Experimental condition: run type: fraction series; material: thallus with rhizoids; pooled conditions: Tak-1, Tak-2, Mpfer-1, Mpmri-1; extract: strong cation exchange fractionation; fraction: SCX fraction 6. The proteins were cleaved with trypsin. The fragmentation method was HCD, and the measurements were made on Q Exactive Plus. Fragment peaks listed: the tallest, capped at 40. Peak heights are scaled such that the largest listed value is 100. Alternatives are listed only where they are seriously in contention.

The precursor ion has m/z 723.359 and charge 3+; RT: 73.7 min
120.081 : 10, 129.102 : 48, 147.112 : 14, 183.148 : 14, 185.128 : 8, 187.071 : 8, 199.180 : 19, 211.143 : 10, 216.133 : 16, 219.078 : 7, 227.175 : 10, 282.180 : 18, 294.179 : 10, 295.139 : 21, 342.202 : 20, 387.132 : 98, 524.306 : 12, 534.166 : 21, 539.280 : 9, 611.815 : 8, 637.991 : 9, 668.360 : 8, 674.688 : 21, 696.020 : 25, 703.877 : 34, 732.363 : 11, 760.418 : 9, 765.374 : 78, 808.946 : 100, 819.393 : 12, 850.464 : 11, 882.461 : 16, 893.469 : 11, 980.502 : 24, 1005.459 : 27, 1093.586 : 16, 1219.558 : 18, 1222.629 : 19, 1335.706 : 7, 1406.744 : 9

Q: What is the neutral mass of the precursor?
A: Mass (neutral) 2167.055 Da, computed as (m/z − 1.00728) × 3.

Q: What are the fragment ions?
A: 120.08 = F immonium, 129.10 = y1-18, 147.11 = y1, 183.15 = internal-PI-28, 185.13 = internal-IA, 187.07 = b2, 211.14 = internal-PI, 216.13 = internal-SK, 219.08 = internal-AM(+15.99), 282.18 = internal-PIA, 294.18 = y2, 387.13 = b4-18, 524.31 = internal-PIAIE, 534.17 = b5-18, 539.28 = y5, 611.82 = y11(2+), 668.36 = y12(2+), 703.88 = y13(2+), 760.42 = y14(2+), 765.37 = y7, 808.95 = y15(2+), 850.46 = y16-64(2+), 882.46 = y16(2+), 893.47 = y8, 980.50 = y9, 1093.59 = y10, 1222.63 = y11, 1335.71 = y12, 1406.74 = y13

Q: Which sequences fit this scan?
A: {"EGAM(+15.99)M(+15.99)PIAIELSKPEGSTFK": 0.99}